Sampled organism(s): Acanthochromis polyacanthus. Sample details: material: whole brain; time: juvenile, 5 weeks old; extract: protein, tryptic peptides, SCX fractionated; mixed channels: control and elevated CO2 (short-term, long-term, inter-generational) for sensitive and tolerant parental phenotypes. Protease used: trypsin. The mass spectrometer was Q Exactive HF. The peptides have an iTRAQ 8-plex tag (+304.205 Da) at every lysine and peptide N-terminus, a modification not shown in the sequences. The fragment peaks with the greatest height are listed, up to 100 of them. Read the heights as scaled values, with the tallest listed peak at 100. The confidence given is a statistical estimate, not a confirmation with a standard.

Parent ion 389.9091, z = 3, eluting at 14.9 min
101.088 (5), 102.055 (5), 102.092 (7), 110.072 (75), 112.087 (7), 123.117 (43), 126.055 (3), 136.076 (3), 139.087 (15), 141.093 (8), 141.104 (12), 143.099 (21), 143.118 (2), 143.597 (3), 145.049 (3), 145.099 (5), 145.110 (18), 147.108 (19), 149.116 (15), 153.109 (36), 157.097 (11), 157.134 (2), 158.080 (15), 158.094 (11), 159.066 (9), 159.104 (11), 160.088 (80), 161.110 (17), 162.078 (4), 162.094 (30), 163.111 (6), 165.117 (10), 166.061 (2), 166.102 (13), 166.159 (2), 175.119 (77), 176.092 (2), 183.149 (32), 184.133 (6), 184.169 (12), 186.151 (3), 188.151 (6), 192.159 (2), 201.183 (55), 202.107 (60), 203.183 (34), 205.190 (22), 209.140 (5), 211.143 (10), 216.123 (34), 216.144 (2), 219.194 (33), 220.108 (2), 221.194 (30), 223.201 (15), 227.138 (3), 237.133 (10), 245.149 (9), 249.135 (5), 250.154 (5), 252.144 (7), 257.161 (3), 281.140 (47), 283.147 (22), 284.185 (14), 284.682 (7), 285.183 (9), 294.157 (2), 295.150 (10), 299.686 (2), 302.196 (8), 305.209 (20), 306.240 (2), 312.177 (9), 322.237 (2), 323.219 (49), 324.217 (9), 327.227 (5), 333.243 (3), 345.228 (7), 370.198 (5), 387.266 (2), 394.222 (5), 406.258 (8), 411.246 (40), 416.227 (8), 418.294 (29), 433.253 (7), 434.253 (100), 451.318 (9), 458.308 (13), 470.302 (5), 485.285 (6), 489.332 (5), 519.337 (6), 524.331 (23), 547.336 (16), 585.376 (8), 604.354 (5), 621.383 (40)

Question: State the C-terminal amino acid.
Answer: Arginine, symbol R.

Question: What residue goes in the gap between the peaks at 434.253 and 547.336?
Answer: Difference 113.083, in line with leucine or isoleucine (L/I) (residue mass 113.084).

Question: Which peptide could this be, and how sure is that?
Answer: EIPIVHR - very likely; ELPIVHR - long shot
These differ only by I and L, which have the same mass.

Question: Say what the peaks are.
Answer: E immonium 102.06, H immonium 110.07, R-NH3 immonium 112.09, y(1)-NH3 158.09, y(1) 175.12, y(2)-NH3 295.15, y(2) 312.18, y(3)-NH3 394.22, a(1) 406.26, y(3) 411.25, b(1) 434.25, a(2) 519.34, y(4) 524.33, b(2) 547.34, y(5)-NH3 604.35, y(5) 621.38

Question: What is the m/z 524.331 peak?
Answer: The peak at m/z 524.331 belongs to y(4), i.e. the last 4 residues (IVHR), charge 1+.

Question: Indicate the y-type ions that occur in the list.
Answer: y1, y2, y3, y4 and y5.

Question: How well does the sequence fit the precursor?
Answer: Using the theoretical m/z of 389.9099, one obtains an error of -2.0 ppm.

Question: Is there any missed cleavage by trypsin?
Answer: There are none.